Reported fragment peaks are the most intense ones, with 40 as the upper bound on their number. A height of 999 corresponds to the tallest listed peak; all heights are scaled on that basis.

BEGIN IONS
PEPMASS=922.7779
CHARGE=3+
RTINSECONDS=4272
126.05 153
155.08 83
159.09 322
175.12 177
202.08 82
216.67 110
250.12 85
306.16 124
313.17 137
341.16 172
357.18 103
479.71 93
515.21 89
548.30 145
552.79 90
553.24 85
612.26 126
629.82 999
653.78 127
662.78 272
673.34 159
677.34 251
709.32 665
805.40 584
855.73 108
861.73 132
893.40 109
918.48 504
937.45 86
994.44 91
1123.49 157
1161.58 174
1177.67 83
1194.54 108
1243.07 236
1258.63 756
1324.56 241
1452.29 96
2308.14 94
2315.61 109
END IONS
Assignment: IAPPPTNSDPSTENSPGWIQEK(+114.04)MR
Match confidence: confident
PTMs: a diglycine remnant of ubiquitin on K22
Theoretical neutral mass: 2765.3079 Da
Precursor error: +1.4 ppm
Bond coverage: 13 of 23
Organism: Phaffia rhodozyma
Neutral mass: 2765.312 Da
Order not shown by the fragments: I1-P3, P5-D9, P10-N14
Peak assignments:
* 629.82 = y9++
* 1258.63 = y9
* 805.40 = y5
* 918.48 = y6
* 159.09 = immonium W
* 677.34 = y4
* 1243.07 = y21++
* 175.12 = y1
* 1161.58 = y8
* 341.16 = int PGW
* 673.34 = y10++
* 548.30 = y3
* 612.26 = int PPTNSD
* 306.16 = y2
* 1194.54 = y20++
* 552.79 = y7++
* 515.21 = int PTNSD
* 937.45 = y15++
* 155.08 = int PG
* 202.08 = int NS

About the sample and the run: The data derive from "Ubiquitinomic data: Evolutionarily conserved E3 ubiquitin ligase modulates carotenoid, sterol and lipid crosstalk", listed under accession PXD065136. The sample was obtained from Phaffia rhodozyma. The sample: strain: CBS 6938; genotype: wild type; material: cells; time: 12 h culture; extract: K-ε-GG ubiquitin remnant peptide enrichment. Proteolysis was carried out with trypsin. Fragmentation: HCD; instrument: Q Exactive HF-X.